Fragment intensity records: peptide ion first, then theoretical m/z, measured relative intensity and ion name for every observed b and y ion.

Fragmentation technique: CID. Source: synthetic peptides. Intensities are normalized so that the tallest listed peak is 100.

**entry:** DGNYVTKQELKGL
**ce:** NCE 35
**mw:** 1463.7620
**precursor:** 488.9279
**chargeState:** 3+
159.113 : 1 [y3^2+]
173.056 : 6 [b2]
189.123 : 3 [y2]
280.176 : 1 [y5^2+]
287.099 : 16 [b3]
317.218 : 7 [y3]
344.205 : 10 [y6^2+]
389.690 : 14 [b7^2+]
408.253 : 18 [y7^2+]
430.302 : 47 [y4]
450.162 : 54 [b4]
453.719 : 22 [b8^2+]
458.777 : 70 [y8^2+]
508.311 : 100 [y9^2+]
518.241 : 27 [b9^2+]
549.230 : 12 [b5]
559.345 : 30 [y5]
574.783 : 5 [b10^2+]
589.843 : 66 [y10^2+]
638.830 : 17 [b11^2+]
646.864 : 29 [y11^2+]
650.278 : 11 [b6]
667.341 : 21 [b12^2+]
675.375 : 10 [y12^2+]
687.404 : 26 [y6]
778.373 : 6 [b7]
815.499 : 1 [y7]
906.432 : 1 [b8]
916.546 : 1 [y8]
1015.615 : 1 [y9]
1035.474 : 1 [b9]
1148.558 : 2 [b10]
$$$$

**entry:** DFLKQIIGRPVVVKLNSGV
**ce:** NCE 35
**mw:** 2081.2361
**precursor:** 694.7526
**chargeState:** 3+
252.644 : 1 [b4^2+]
263.103 : 16 [b2]
309.184 : 1 [y6^2+]
316.674 : 1 [b5^2+]
358.719 : 3 [y7^2+]
373.216 : 1 [b6^2+]
376.183 : 10 [y4]
376.187 : 10 [b3]
408.253 : 1 [y8^2+]
429.758 : 1 [b7^2+]
457.787 : 1 [y9^2+]
458.269 : 1 [b8^2+]
489.267 : 5 [y5]
504.282 : 4 [b4]
506.314 : 3 [y10^2+]
536.319 : 20 [b9^2+]
584.364 : 6 [y11^2+]
612.875 : 22 [y12^2+]
617.362 : 13 [y6]
632.340 : 14 [b5]
634.380 : 5 [b11^2+]
669.417 : 45 [y13^2+]
683.914 : 5 [b12^2+]
716.430 : 10 [y7]
725.959 : 39 [y14^2+]
733.448 : 25 [b13^2+]
745.424 : 10 [b6]
789.988 : 94 [y15^2+]
797.496 : 11 [b14^2+]
815.499 : 8 [y8]
854.036 : 100 [y16^2+]
854.038 : 100 [b15^2+]
858.508 : 8 [b7]
910.578 : 35 [y17^2+]
911.059 : 35 [b16^2+]
914.567 : 3 [y9]
915.530 : 4 [b8]
954.575 : 3 [b17^2+]
983.086 : 2 [b18^2+]
1011.620 : 29 [y10]
1071.631 : 4 [b9]
1167.721 : 1 [y11]
1168.684 : 1 [b10]
1224.742 : 1 [y12]
1267.752 : 1 [b11]
1337.826 : 1 [y13]
1366.821 : 1 [b12]
1450.910 : 1 [y14]
1465.889 : 1 [b13]
1578.969 : 1 [y15]
1593.984 : 1 [b14]
$$$$

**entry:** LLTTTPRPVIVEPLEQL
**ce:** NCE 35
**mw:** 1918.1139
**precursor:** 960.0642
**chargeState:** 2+
328.223 : 1 [b3]
389.203 : 2 [y3]
429.271 : 1 [b4]
490.300 : 1 [b9^2+]
502.287 : 1 [y4]
530.318 : 3 [b5]
596.377 : 1 [b11^2+]
599.340 : 53 [y5]
627.371 : 2 [b6]
646.882 : 1 [y11^2+]
660.898 : 3 [b12^2+]
695.409 : 6 [y12^2+]
709.424 : 6 [b13^2+]
728.383 : 17 [y6]
745.932 : 4 [y13^2+]
783.472 : 11 [b7]
796.456 : 7 [y14^2+]
827.451 : 8 [y7]
830.488 : 17 [b15^2+]
846.980 : 16 [y15^2+]
880.525 : 13 [b8]
894.517 : 56 [b16^2+]
903.522 : 12 [y16^2+]
940.535 : 13 [y8]
979.594 : 14 [b9]
1039.603 : 2 [y9]
1092.678 : 24 [b10]
1136.656 : 8 [y10]
1191.746 : 49 [b11]
1292.757 : 3 [y11]
1320.789 : 100 [b12]
1389.810 : 30 [y12]
1417.841 : 2 [b13]
1490.858 : 9 [y13]
1530.925 : 11 [b14]
1591.905 : 2 [y14]
1659.968 : 17 [b15]
1692.953 : 2 [y15]
1806.037 : 1 [y16]
$$$$

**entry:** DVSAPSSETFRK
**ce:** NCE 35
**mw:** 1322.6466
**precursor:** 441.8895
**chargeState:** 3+
147.113 : 1 [y1]
152.111 : 1 [y2^2+]
215.103 : 9 [b2]
276.169 : 1 [y4^2+]
302.135 : 1 [b3]
303.214 : 1 [y2]
340.690 : 1 [y5^2+]
373.172 : 1 [b4]
384.206 : 1 [y6^2+]
427.722 : 1 [y7^2+]
450.282 : 1 [y3]
470.225 : 1 [b5]
476.248 : 5 [y8^2+]
511.767 : 4 [y9^2+]
551.330 : 1 [y4]
555.283 : 100 [y10^2+]
557.257 : 1 [b6]
589.278 : 1 [b11^2+]
604.817 : 1 [y11^2+]
773.331 : 1 [b8]
854.437 : 1 [y7]
951.489 : 1 [y8]
$$$$

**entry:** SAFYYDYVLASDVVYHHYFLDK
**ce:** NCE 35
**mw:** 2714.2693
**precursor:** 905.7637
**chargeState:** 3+
262.140 : 1 [y2]
306.145 : 4 [b3]
343.181 : 1 [y5^2+]
375.224 : 1 [y3]
469.208 : 4 [b4]
480.240 : 1 [y7^2+]
522.292 : 1 [y4]
611.306 : 1 [y9^2+]
632.271 : 4 [b5]
660.840 : 3 [y10^2+]
685.356 : 2 [y5]
718.354 : 4 [y11^2+]
747.298 : 3 [b6]
761.870 : 9 [y12^2+]
797.388 : 18 [y13^2+]
822.414 : 3 [y6]
853.930 : 25 [y14^2+]
910.362 : 1 [b7]
947.438 : 1 [b16^2+]
959.473 : 1 [y7]
984.996 : 6 [y16^2+]
1009.430 : 3 [b8]
1042.510 : 32 [y17^2+]
1097.500 : 2 [b18^2+]
1122.514 : 3 [b9]
1122.537 : 3 [y8]
1124.042 : 100 [y18^2+]
1171.034 : 2 [b19^2+]
1193.551 : 3 [b10]
1205.573 : 74 [y19^2+]
1221.605 : 2 [y9]
1227.576 : 1 [b20^2+]
1279.107 : 38 [y20^2+]
1314.626 : 1 [y21^2+]
1320.674 : 1 [y10]
1395.610 : 1 [b12]
1435.700 : 1 [y11]
1494.679 : 1 [b13]
1522.733 : 1 [y12]
1593.747 : 1 [b14]
1593.770 : 1 [y13]
1805.922 : 1 [y15]
$$$$

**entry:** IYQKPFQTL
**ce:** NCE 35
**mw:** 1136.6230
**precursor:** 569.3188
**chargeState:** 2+
233.150 : 27 [y2]
267.158 : 1 [b4^2+]
277.155 : 49 [b2]
361.208 : 3 [y3]
367.216 : 1 [y6^2+]
389.218 : 1 [b6^2+]
405.213 : 42 [b3]
431.245 : 14 [y7^2+]
453.248 : 5 [b7^2+]
503.771 : 56 [b8^2+]
508.277 : 1 [y4]
512.777 : 21 [y8^2+]
533.308 : 16 [b4]
605.329 : 47 [y5]
630.361 : 1 [b5]
733.424 : 60 [y6]
777.429 : 10 [b6]
861.483 : 100 [y7]
905.488 : 53 [b7]
1006.536 : 6 [b8]
1024.546 : 9 [y8]
$$$$

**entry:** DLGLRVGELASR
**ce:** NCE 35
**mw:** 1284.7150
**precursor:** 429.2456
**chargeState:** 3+
131.579 : 1 [y2^2+]
167.098 : 1 [y3^2+]
175.119 : 1 [y1]
223.640 : 2 [y4^2+]
229.118 : 18 [b2]
262.151 : 2 [y2]
278.166 : 1 [b5^2+]
286.140 : 2 [b3]
288.161 : 1 [y5^2+]
316.672 : 1 [y6^2+]
327.700 : 1 [b6^2+]
333.188 : 7 [y3]
356.211 : 1 [b7^2+]
366.206 : 1 [y7^2+]
399.224 : 1 [b4]
420.732 : 3 [b8^2+]
444.257 : 4 [y8^2+]
446.272 : 3 [y4]
477.274 : 4 [b9^2+]
500.799 : 4 [y9^2+]
512.793 : 2 [b10^2+]
529.309 : 100 [y10^2+]
555.325 : 1 [b5]
556.309 : 1 [b11^2+]
575.315 : 1 [y5]
585.851 : 1 [y11^2+]
632.336 : 1 [y6]
654.393 : 1 [b6]
711.415 : 1 [b7]
731.405 : 1 [y7]
840.457 : 1 [b8]
953.541 : 1 [b9]
$$$$

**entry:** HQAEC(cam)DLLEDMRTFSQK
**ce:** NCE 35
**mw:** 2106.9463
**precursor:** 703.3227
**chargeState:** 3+
233.606 : 1 [b4^2+]
255.140 : 1 [y4^2+]
266.125 : 8 [b2]
275.171 : 1 [y2]
305.663 : 1 [y5^2+]
337.162 : 1 [b3]
362.203 : 2 [y3]
371.135 : 1 [b6^2+]
383.714 : 1 [y6^2+]
449.234 : 15 [y7^2+]
466.204 : 2 [b4]
484.219 : 1 [b8^2+]
506.748 : 4 [y8^2+]
509.272 : 1 [y4]
548.740 : 1 [b9^2+]
571.269 : 4 [y9^2+]
606.253 : 1 [b10^2+]
610.320 : 3 [y5]
626.235 : 1 [b5]
627.811 : 3 [y10^2+]
671.774 : 2 [b11^2+]
684.353 : 17 [y11^2+]
741.262 : 12 [b6]
749.824 : 2 [b12^2+]
766.421 : 1 [y6]
800.348 : 2 [b13^2+]
821.882 : 5 [y13^2+]
854.346 : 6 [b7]
886.403 : 13 [y14^2+]
897.461 : 5 [y7]
917.398 : 6 [b15^2+]
921.922 : 100 [y15^2+]
967.430 : 4 [b8]
981.428 : 14 [b16^2+]
985.951 : 33 [y16^2+]
1012.488 : 2 [y8]
1096.473 : 2 [b9]
1141.531 : 3 [y9]
1211.500 : 9 [b10]
1254.615 : 1 [y10]
1342.540 : 1 [b11]
1367.699 : 1 [y11]
1482.726 : 1 [y12]
1498.641 : 1 [b12]
1642.756 : 1 [y13]
1833.789 : 1 [b15]
$$$$